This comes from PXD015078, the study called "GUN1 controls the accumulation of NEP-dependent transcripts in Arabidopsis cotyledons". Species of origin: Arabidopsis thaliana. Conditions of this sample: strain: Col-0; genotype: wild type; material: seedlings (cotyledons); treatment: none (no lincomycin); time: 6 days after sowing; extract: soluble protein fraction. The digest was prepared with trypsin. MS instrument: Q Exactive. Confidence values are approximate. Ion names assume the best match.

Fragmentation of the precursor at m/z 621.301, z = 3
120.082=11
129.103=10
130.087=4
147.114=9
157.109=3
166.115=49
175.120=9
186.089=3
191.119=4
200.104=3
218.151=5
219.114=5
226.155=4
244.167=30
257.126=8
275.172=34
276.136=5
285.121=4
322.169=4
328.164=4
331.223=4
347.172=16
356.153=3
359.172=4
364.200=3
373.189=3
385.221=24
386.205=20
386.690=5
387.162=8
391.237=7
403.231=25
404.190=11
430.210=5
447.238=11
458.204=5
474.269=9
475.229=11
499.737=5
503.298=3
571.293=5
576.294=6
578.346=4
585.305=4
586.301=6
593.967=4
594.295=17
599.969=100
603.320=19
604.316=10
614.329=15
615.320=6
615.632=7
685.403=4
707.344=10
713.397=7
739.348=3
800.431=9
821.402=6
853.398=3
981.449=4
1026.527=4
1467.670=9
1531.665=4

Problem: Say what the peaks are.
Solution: 175.120 -> y1, 331.223 -> y2, 166.115 -> y2^2, 739.348 -> y12^2, 853.398 -> y14^2, 385.221 -> b3, 614.329 -> b5, 713.397 -> b6, 800.431 -> b7, 1026.527 -> b9, 1531.665 -> b13, 157.109 -> y1-H2O, 707.344 -> y12-CH4SO^2, 821.402 -> y14-CH4SO^2, 1467.670 -> b13-CH4SO, 685.403 -> a6, 599.969 -> precursor-CH4SO^3, 615.632 -> precursor-NH3^3

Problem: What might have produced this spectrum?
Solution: RIDTQVSPEEM[+15.9949]NDRR
Match confidence: 99%